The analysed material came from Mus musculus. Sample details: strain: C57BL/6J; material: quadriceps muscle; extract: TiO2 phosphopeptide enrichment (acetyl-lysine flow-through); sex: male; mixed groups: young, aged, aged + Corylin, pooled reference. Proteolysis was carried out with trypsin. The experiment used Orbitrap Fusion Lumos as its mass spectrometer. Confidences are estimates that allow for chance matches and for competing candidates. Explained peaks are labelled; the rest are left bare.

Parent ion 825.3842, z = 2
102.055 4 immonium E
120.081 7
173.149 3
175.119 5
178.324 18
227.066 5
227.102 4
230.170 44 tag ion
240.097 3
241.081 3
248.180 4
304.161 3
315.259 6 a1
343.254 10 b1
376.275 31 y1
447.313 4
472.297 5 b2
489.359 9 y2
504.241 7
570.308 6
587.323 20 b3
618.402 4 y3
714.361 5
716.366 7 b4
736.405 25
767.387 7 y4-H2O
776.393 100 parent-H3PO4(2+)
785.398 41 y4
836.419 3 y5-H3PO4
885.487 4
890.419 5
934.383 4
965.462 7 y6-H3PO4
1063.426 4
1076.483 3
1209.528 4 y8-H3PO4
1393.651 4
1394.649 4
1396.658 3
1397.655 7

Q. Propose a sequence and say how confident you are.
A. (tmt)-LEDEC(mmts)S(ph)ELK(tmt)
Assignment confidence: 0.99
Alternatives: nothing close

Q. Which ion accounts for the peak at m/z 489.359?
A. m/z 489.359 is identified as y2, representing the last 2 residues (LK), charge 1+.

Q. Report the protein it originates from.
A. Myosin-2 (Myh2, G3UW82), residues 950 to 958 (not unique: other genes encoding it, 7).

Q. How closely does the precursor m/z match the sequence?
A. Calculated m/z 825.3820 implies an error of +2.6 ppm.

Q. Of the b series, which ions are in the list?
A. b1, b2, b3 and b4.